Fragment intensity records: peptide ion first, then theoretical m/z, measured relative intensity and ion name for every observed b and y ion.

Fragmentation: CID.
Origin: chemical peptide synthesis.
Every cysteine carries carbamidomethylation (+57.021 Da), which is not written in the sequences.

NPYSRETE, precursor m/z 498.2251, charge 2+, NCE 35
148.060[90] [y1]
212.103[110] [b2]
249.108[110] [y2]
374.175[10] [b6^2]
375.166[160] [b3]
378.151[30] [y3]
392.677[440] [y6^2]
424.698[230] [b7^2]
441.204[1000] [y7^2]
462.198[50] [b4]
534.252[100] [y4]
618.299[30] [b5]
621.284[480] [y5]
747.342[100] [b6]
784.347[310] [y6]
848.390[120] [b7]
881.400[30] [y7]

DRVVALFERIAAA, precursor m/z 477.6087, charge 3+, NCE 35
161.092[99] [y2]
232.129[11] [y3]
315.682[11] [y6^2]
327.700[55] [b6^2]
345.213[22] [y4]
371.204[11] [b3]
389.216[143] [y7^2]
401.235[66] [b7^2]
445.758[66] [y8^2]
465.756[33] [b8^2]
501.314[44] [y5]
541.309[33] [b5]
543.806[110] [b9^2]
600.348[209] [b10^2]
630.357[99] [y6]
635.867[1000] [b11^2]
654.393[99] [b6]
671.385[736] [b12^2]
777.425[66] [y7]

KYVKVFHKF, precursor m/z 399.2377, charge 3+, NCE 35
166.086[203] [y1]
289.658[125] [y4^2]
292.166[78] [b2]
294.181[141] [y2]
309.702[31] [b5^2]
339.192[359] [y5^2]
383.237[47] [b6^2]
391.234[78] [b3]
403.240[31] [y6^2]
431.240[125] [y3]
451.766[312] [b7^2]
452.774[422] [y7^2]
515.813[875] [b8^2]
519.329[94] [b4]
534.305[1000] [y8^2]
578.309[156] [y4]
677.377[62] [y5]
805.472[31] [y6]
902.525[31] [b7]

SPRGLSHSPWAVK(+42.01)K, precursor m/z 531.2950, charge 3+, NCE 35
256.153[20] [b5^2]
299.669[10] [b6^2]
317.218[60] [y2]
337.205[30] [y5^2]
341.193[20] [b3]
368.198[280] [b7^2]
385.732[520] [y6^2]
398.215[90] [b4]
411.714[1000] [b8^2]
416.287[50] [y3]
429.248[200] [y7^2]
460.241[40] [b9^2]
487.324[130] [y4]
497.777[20] [y8^2]
511.299[40] [b5]
553.281[40] [b10^2]
588.799[60] [b11^2]
598.331[50] [b6]
638.333[110] [b12^2]
673.403[120] [y5]
723.386[90] [b13^2]
735.390[140] [b7]
770.456[590] [y6]
822.422[250] [b8]
857.488[130] [y7]

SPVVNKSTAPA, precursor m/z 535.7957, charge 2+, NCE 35
185.092[30] [b2]
187.108[400] [y2]
258.145[50] [y3]
284.160[130] [b3]
383.229[140] [b4]
442.745[20] [b9^2]
443.753[60] [y9^2]
446.225[30] [y5]
491.272[110] [b10^2]
492.280[160] [y10^2]
497.272[60] [b5]
574.320[60] [y6]
625.367[40] [b6]
688.362[400] [y7]
712.399[40] [b7]
787.431[290] [y8]
813.446[70] [b8]
884.484[1000] [b9]
886.499[130] [y9]

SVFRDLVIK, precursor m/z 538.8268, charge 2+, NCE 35
187.108[20] [b2]
260.197[260] [y2]
359.265[60] [y3]
409.232[20] [b7^2]
445.777[40] [y7^2]
465.774[10] [b8^2]
472.349[330] [y4]
490.277[40] [b4]
495.311[20] [y8^2]
587.376[20] [y5]
605.304[380] [b5]
718.388[140] [b6]
817.457[1000] [b7]
890.546[70] [y7]
930.541[780] [b8]

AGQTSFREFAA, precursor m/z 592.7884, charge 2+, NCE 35
257.124[50] [b3]
308.160[40] [y3]
358.172[80] [b4]
374.690[10] [b7^2]
437.203[50] [y4]
439.212[60] [b8^2]
445.204[70] [b5]
464.730[20] [y8^2]
512.746[250] [b9^2]
528.759[180] [y9^2]
548.265[1000] [b10^2]
557.270[90] [y10^2]
740.373[330] [y6]
748.374[120] [b7]
827.405[270] [y7]
877.416[120] [b8]
928.452[240] [y8]
1024.485[380] [b9]
1095.522[10] [b10]

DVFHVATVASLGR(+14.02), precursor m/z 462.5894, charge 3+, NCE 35
189.135[30] [y1]
215.103[90] [b2]
223.640[100] [y4^2]
246.156[920] [y2]
250.119[110] [b4^2]
259.158[180] [y5^2]
299.653[100] [b5^2]
308.692[80] [y6^2]
335.171[50] [b6^2]
359.240[410] [y3]
385.695[160] [b7^2]
435.229[520] [b8^2]
444.269[100] [y9^2]
446.272[1000] [y4]
470.748[250] [b9^2]
499.230[170] [b4]
512.799[10] [y10^2]
514.264[400] [b10^2]
517.309[620] [y5]
570.806[570] [b11^2]
586.333[180] [y11^2]
598.298[60] [b5]
599.317[40] [b12^2]
616.378[30] [y6]
669.336[90] [b6]
717.425[20] [y7]
770.383[160] [b7]
869.452[150] [b8]
940.489[40] [b9]
1027.521[20] [b10]

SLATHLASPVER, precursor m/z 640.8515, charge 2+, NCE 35
201.123[20] [b2]
272.160[20] [b3]
304.162[20] [y2]
373.208[20] [b4]
454.751[330] [y8^2]
500.283[220] [y4]
505.275[200] [y9^2]
510.267[160] [b5]
540.793[260] [y10^2]
587.315[460] [y5]
597.336[30] [y11^2]
623.351[440] [b6]
658.352[1000] [y6]
694.388[190] [b7]
771.436[700] [y7]
781.420[110] [b8]
908.495[290] [y8]
977.541[20] [b10]
1009.543[80] [y9]
1080.580[50] [y10]
1106.584[50] [b11]